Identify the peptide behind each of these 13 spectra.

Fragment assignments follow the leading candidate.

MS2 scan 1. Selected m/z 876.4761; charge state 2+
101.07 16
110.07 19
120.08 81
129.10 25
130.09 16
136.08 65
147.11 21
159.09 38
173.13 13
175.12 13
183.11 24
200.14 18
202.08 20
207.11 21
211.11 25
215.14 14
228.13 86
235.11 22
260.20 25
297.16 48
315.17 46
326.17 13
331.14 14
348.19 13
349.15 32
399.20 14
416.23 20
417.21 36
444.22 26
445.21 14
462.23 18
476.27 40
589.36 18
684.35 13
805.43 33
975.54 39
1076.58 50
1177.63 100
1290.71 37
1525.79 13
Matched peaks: 120.08 imm F; 129.10 y1-H2O; 130.09 y1-NH3; 147.11 y1; 200.14 a2; 202.08 internal-NS; 207.11 internal-SF-CO; 211.11 b2-NH3; 215.14 internal-LT; 228.13 b2; 235.11 internal-SF; 260.20 y2; 297.16 b3-H2O; 315.17 b3; 331.14 internal-NSF-H2O; 348.19 internal-SFL; 349.15 internal-NSF; 444.22 b4-H2O; 445.21 b4-NH3; 462.23 b4; 476.27 y4; 589.36 y5; 805.43 y7; 975.54 y9; 1076.58 y10; 1177.63 y11; 1290.71 y12
Top candidate: LNSFLTTVASEISELK 99%
PTMs: none
Elemental formula: C78H130N18O27
Calculated mass: 1750.9353 Da
Precursor error: +1.3 ppm
Precursor neutral mass: 1750.938 Da
Order not shown by the fragments: L1-N2, V8-A9, S10-E11, S13-E14

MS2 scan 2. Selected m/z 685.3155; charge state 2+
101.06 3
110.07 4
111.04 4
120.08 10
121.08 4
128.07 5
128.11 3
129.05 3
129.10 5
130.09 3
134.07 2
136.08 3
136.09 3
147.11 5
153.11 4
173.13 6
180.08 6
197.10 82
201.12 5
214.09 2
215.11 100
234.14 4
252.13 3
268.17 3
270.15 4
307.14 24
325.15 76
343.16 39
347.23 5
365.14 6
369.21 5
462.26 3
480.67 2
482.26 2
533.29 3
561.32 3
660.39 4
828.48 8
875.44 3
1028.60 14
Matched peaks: 120.08 imm F; 129.10 y1-H2O; 130.09 y1-NH3; 147.11 y1; 347.23 y3; 533.29 y5; 875.44 y8
Top candidate: EAFM(ox)DNIGESLK 90%
PTMs: oxidation on M4
Elemental formula: C58H92N14O22S
Calculated mass: 1368.6231 Da
Precursor error: -4.9 ppm
Source protein: Nucleosomal histone kinase 1 (ball, Q7KRY6)
Location: 281-292
Species: Drosophila melanogaster
Precursor neutral mass: 1368.616 Da
Order not shown by the fragments: E1-M4, D5-I7, G8-E9, S10-L11

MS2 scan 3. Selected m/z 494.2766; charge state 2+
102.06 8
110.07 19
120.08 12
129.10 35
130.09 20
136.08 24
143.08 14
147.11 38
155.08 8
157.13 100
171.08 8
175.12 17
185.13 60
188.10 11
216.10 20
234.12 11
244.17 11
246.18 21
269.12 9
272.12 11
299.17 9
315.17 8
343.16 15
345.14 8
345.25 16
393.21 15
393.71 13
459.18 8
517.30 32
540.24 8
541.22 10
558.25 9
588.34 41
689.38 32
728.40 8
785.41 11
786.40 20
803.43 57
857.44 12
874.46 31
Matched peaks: 129.10 y1-H2O; 130.09 y1-NH3; 147.11 y1; 157.13 a2; 185.13 b2; 188.10 internal-NT-CO; 216.10 internal-NT; 246.18 y2; 272.12 internal-GDV; 299.17 b3; 343.16 internal-AGDV; 345.14 internal-TAGD; 345.25 y3; 393.21 y8-H2O²⁺; 393.71 y8-NH3²⁺; 517.30 y5; 588.34 y6; 689.38 y7; 785.41 y8-H2O; 786.40 y8-NH3; 803.43 y8; 857.44 y9-NH3; 874.46 y9
Top candidate: LANTAGDVVK 99%
PTMs: none
Elemental formula: C42H74N12O15
Calculated mass: 986.5397 Da
Precursor error: -1.0 ppm
Precursor neutral mass: 986.539 Da
Order not shown by the fragments: G6-D7

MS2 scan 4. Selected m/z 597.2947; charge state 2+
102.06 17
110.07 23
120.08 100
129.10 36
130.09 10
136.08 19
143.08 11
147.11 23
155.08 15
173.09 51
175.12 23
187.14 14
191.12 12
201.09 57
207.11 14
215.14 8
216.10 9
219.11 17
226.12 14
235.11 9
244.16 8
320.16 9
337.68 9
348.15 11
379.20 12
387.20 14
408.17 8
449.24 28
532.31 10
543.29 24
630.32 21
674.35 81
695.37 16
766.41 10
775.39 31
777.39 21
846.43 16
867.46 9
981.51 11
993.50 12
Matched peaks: 102.06 imm E; 120.08 imm F; 129.10 y1-H2O; 130.09 y1-NH3; 147.11 y1; 173.09 a2; 191.12 internal-FA-CO; 201.09 b2; 219.11 internal-FA; 226.12 internal-PQ; 320.16 a3; 337.68 y7²⁺; 348.15 b3; 379.20 y8-H2O²⁺; 449.24 y5; 674.35 y7; 775.39 y8; 846.43 y9; 993.50 y10
Top candidate: AEFATPQTGSGK 99%
PTMs: none
Elemental formula: C51H80N14O19
Calculated mass: 1192.5724 Da
Precursor error: +2.0 ppm
Source protein: Ribosomal RNA processing protein 1 homolog (Nnp-1, Q9VJZ7)
Location: 613-624
Species: Drosophila melanogaster
Precursor neutral mass: 1192.575 Da
Order not shown by the fragments: A1-E2, P6-Q7, T8-G11

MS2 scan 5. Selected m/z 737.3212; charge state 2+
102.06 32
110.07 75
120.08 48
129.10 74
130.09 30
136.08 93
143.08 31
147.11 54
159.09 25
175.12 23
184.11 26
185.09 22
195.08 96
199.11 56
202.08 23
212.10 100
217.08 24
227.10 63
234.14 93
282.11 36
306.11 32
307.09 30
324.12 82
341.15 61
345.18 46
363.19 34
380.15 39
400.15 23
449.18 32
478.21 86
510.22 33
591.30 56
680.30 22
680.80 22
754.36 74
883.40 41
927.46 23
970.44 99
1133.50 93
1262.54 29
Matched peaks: 102.06 imm E; 129.10 y1-H2O; 130.09 y1-NH3; 136.08 imm Y; 147.11 y1; 184.11 a2; 195.08 b2-NH3; 199.11 internal-PE-CO; 212.10 b2; 217.08 internal-SE; 227.10 internal-PE; 234.14 y2; 324.12 b3-NH3; 341.15 b3; 345.18 y3-H2O; 363.19 y3; 380.15 internal-EYS; 478.21 y4; 591.30 y5; 680.30 y11²⁺; 680.80 y11²⁺ iso1; 754.36 y6; 883.40 y7; 970.44 y8; 1133.50 y9; 1262.54 y10
Top candidate: NPEYSEYLDESK 99%
PTMs: none
Elemental formula: C64H92N14O26
Calculated mass: 1472.6307 Da
Precursor error: -1.9 ppm
Source protein: Insulator binding factor 1, isoform A (Ibf1, Q9VHG5)
Location: 151-162
Species: Drosophila melanogaster
Precursor neutral mass: 1472.628 Da
Order not shown by the fragments: none

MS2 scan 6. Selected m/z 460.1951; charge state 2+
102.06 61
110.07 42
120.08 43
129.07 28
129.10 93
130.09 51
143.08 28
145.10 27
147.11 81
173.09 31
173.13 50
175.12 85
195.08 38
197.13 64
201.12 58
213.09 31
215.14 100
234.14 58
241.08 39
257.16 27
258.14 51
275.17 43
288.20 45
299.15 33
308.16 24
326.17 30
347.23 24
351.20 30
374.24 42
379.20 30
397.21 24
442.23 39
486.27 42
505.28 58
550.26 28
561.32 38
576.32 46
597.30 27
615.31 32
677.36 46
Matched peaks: 102.06 imm E; 175.12 y1; 213.09 a2; 241.08 b2; 288.20 y2; 486.27 y4-CH4SO; 550.26 y4; 615.31 y5-CH4SO
Top candidate: (pyro)-QEEDM(ox)LR 90%
PTMs: cyclisation to pyroglutamate on the N-terminus and oxidation on M5
Elemental formula: C36H58N10O16S
Calculated mass: 918.3753 Da
Precursor error: +0.4 ppm
Precursor neutral mass: 918.376 Da
Order not shown by the fragments: Q1-E2, D4-M5

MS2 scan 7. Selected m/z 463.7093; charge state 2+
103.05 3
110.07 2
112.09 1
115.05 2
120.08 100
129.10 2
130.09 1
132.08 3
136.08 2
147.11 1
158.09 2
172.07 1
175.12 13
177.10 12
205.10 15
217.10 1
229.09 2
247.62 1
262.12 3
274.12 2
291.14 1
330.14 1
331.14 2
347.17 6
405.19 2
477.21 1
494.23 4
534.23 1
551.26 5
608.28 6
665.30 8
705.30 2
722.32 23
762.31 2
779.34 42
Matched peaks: 112.09 imm R-NH3; 115.05 internal-GG; 120.08 imm F; 158.09 y1-NH3; 172.07 internal-GGG; 175.12 y1; 177.10 a2; 205.10 b2; 229.09 internal-GGGG; 262.12 b3; 330.14 y3-NH3; 347.17 y3; 477.21 y4-NH3; 494.23 y4; 534.23 y5-NH3; 551.26 y5; 608.28 y6; 665.30 y7; 705.30 y8-NH3; 722.32 y8; 762.31 y9-NH3; 779.34 y9
Top candidate: FGGGGGFGDR 99%
PTMs: none
Elemental formula: C40H55N13O13
Calculated mass: 925.4042 Da
Precursor error: -0.2 ppm
Source protein: ATP-dependent RNA helicase p62 (Rm62, P19109)
Location: 209-218
Species: Drosophila melanogaster
Precursor neutral mass: 925.404 Da
Order not shown by the fragments: G8-D9

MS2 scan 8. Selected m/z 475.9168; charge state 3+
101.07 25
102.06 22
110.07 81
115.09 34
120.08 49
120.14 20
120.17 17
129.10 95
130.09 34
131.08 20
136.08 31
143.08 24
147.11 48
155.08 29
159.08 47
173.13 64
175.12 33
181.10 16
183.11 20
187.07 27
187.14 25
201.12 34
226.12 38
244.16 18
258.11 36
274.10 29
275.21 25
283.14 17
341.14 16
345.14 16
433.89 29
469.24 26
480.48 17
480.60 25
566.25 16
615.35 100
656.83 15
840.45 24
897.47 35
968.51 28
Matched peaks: 101.07 imm Q; 129.10 y1-H2O; 130.09 y1-NH3; 147.11 y1; 173.13 a2; 183.11 b2-H2O; 201.12 b2; 226.12 internal-AGP; 244.16 a3; 258.11 internal-ADA; 274.10 internal-SAD; 275.21 y2; 283.14 internal-GPQ; 341.14 internal-PQD; 345.14 internal-SADA; 469.24 internal-PQDK; 566.25 internal-PQPQD; 615.35 y5; 656.83 y13²⁺; 840.45 y7; 897.47 y8; 968.51 y9
Top candidate: ISADAAGPQPQDKK 99%
PTMs: none
Elemental formula: C60H100N18O22
Calculated mass: 1424.7260 Da
Precursor error: +1.8 ppm
Source protein: Protein penguin (peng, O61345)
Location: 541-554
Species: Drosophila melanogaster
Precursor neutral mass: 1424.729 Da
Order not shown by the fragments: A3-A5, P8-Q9, P10-D12

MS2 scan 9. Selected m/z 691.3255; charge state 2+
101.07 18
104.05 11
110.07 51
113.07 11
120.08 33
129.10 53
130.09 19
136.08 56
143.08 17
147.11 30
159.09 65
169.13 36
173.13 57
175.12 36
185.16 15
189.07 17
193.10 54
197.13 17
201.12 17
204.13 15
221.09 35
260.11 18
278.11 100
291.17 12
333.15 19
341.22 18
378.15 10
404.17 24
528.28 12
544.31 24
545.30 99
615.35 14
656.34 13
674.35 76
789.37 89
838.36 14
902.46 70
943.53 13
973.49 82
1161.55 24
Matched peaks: 104.05 imm M; 136.08 imm Y; 175.12 y1; 189.07 internal-GM; 193.10 a2; 221.09 b2; 260.11 internal-GMA; 278.11 b3; 528.28 y5-NH3; 545.30 y5; 656.34 y6-H2O; 674.35 y6; 789.37 y7; 902.46 y8; 973.49 y9; 1161.55 y11
Top candidate: GYGMALDEPATTR 99%
PTMs: none
Elemental formula: C58H92N16O21S
Calculated mass: 1380.6344 Da
Precursor error: +1.5 ppm
Source protein: ADP-ribosylarginine hydrolase CG2909 (CG2909, Q9W2W5)
Location: 248-260
Species: Drosophila melanogaster
Precursor neutral mass: 1380.636 Da
Order not shown by the fragments: G1-Y2, P9-T12

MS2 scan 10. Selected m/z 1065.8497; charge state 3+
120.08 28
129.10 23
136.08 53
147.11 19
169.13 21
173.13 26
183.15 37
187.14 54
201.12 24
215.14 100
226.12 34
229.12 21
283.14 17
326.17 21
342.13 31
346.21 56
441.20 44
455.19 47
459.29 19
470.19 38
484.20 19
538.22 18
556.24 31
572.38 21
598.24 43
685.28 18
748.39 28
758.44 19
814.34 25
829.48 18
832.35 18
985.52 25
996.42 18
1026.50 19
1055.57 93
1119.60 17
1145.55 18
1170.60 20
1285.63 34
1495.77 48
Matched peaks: 120.08 imm F; 129.10 y1-H2O; 147.11 y1; 187.14 a2; 201.12 internal-ID-CO; 215.14 b2; 226.12 internal-PQ; 229.12 internal-ID; 326.17 internal-PID; 342.13 internal-PDE; 346.21 y3; 441.20 internal-VPDE; 455.19 internal-PQND; 459.29 y4; 470.19 internal-PDEQ; 484.20 internal-PEAAD; 556.24 internal-PQNDT; 572.38 y5; 598.24 internal-PDEQQ; 685.28 internal-PDEQQS; 748.39 y14²⁺; 758.44 y7; 829.48 y8; 1055.57 y10; 1145.55 b10; 1170.60 y11; 1285.63 y12; 1495.77 y14
Top candidate: TLVPDEQQSFPQNDTPIDDPEAADLIAQK 90%
PTMs: none
Elemental formula: C138H215N35O52
Calculated mass: 3194.5255 Da
Precursor error: +0.5 ppm
Source protein: Protein panoramix (Panx, Q9W2H9)
Location: 160-188
Species: Drosophila melanogaster
Precursor neutral mass: 3194.527 Da
Order not shown by the fragments: T1-L2, V3-F10, P11-T15, P16-I17, P20-E21, A23-D24, A27-Q28

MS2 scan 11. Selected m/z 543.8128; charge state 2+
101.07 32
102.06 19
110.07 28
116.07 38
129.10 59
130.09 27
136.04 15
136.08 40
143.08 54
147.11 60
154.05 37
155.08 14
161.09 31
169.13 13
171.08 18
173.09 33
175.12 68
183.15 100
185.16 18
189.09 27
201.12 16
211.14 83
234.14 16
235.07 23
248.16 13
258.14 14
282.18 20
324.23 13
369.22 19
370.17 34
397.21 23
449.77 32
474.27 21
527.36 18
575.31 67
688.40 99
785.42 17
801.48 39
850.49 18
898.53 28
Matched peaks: 101.07 imm Q; 129.10 y1-H2O; 130.09 y1-NH3; 147.11 y1; 161.09 a2; 171.08 b2-H2O; 189.09 b2; 258.14 a3; 324.23 internal-PLI; 449.77 y8²⁺; 474.27 y4; 575.31 y5; 688.40 y6; 801.48 y7; 898.53 y8
Top candidate: STPLITAQQK 99%
PTMs: none
Elemental formula: C47H83N13O16
Calculated mass: 1085.6081 Da
Precursor error: +2.7 ppm
Source protein: Centrosome-associated zinc finger protein Cp190 (Cp190, Q24478)
Location: 406-415
Species: Drosophila melanogaster
Precursor neutral mass: 1085.611 Da
Order not shown by the fragments: S1-T2, A7-Q9

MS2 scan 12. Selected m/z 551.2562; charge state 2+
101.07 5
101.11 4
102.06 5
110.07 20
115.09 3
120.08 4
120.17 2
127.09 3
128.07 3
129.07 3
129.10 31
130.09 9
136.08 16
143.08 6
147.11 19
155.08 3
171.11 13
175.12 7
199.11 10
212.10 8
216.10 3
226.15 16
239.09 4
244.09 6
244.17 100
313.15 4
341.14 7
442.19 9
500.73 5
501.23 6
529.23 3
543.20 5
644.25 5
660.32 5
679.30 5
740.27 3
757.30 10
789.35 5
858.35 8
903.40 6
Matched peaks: 101.11 imm K; 102.06 imm E; 129.10 y1-H2O; 130.09 y1-NH3; 147.11 y1; 171.11 a2; 199.11 b2; 212.10 internal-PN; 216.10 internal-NE-CO; 226.15 y2-H2O; 244.09 internal-NE; 244.17 y2; 313.15 b3; 341.14 internal-PNE; 442.19 b4; 500.73 y9²⁺; 501.23 y9²⁺ iso1; 529.23 b5; 543.20 internal-PNESD; 644.25 b6; 660.32 y6; 789.35 y7; 858.35 b8; 903.40 y8
Top candidate: TPNESDVDPK 99%
PTMs: none
Elemental formula: C45H72N12O20
Calculated mass: 1100.4986 Da
Precursor error: -0.7 ppm
Source protein: GH15549p (CG1809, Q9I7R7)
Location: 324-333
Species: Drosophila melanogaster
Precursor neutral mass: 1100.498 Da
Order not shown by the fragments: V7-D8

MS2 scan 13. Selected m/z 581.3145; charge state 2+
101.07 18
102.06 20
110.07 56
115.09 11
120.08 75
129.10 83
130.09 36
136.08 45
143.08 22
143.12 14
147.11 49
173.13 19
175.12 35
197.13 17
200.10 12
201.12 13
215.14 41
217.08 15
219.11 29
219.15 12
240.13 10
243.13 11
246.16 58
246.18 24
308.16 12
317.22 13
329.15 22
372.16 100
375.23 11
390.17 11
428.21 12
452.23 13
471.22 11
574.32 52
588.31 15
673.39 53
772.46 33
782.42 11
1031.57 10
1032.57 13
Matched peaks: 101.07 imm Q; 102.06 a1; 129.10 y1-H2O; 130.09 y1-NH3; 147.11 y1; 200.10 internal-AQ; 215.14 a2; 243.13 b2; 246.18 y2; 329.15 internal-AQE; 372.16 b3-H2O; 375.23 y3; 390.17 b3; 471.22 b4-H2O; 574.32 y5; 588.31 b5; 673.39 y6; 772.46 y7; 1032.57 y9
Top candidate: ELM(ox)VVAQEVK 99%
PTMs: oxidation on M3
Elemental formula: C50H88N12O17S
Calculated mass: 1160.6111 Da
Precursor error: +2.9 ppm
Source protein: Ribosomal RNA processing protein 1 homolog (Nnp-1, Q9VJZ7)
Location: 33-42
Species: Drosophila melanogaster
Precursor neutral mass: 1160.614 Da
Order not shown by the fragments: A6-Q7

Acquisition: The sample originates from Drosophila melanogaster. Protein cleavage by trypsin. Fragmentation was carried out by HCD, with Q Exactive as the instrument.